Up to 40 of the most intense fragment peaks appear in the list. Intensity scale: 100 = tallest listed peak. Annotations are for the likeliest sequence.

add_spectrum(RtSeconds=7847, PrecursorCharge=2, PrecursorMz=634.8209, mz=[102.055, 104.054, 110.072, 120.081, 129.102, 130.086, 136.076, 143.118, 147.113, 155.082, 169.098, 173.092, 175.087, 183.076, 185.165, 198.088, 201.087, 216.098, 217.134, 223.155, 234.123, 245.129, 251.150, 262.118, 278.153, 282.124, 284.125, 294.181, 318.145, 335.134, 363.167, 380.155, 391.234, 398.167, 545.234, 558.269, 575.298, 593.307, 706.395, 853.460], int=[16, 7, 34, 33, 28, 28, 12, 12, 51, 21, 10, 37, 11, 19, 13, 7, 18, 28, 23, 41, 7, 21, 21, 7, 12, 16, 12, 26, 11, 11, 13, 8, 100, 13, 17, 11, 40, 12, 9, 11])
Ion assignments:
102.055	a1
120.081	immonium F
129.102	y1-H2O
130.086	y1-NH3
147.113	y1
173.092	a2
183.076	b2-H2O
198.088	internal TN-H2O
201.087	b2
216.098	internal TN
217.134	internal PF-CO
234.123	internal NF-CO
245.129	internal PF
262.118	internal NF
284.125	b3-H2O
294.181	y2
363.167	internal TNF
391.234	y3
398.167	b4-H2O
545.234	b5-H2O
575.298	y4-H2O
593.307	y4
706.395	y5
853.460	y6
Proposed sequence: EATNFLW[Oxidation]PFK (highly likely, 90%)
Modified residues: oxidation on W7
Share of listed intensity explained: 70%
Bond coverage: 7 of 9
Protein match: Large ribosomal subunit protein uL30 (rpl-7, O01802)
Position in protein: 199-208
Taxon: Caenorhabditis elegans
Observed mass: 1267.627 Da
Stretches of unproven order: E1-A2, T3-N4

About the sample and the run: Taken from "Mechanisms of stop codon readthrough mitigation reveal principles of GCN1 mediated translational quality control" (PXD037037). Species in the dataset: Caenorhabditis elegans and Homo sapiens. Digested with trypsin. The spectra come from Q Exactive HF, and fragmentation was by HCD.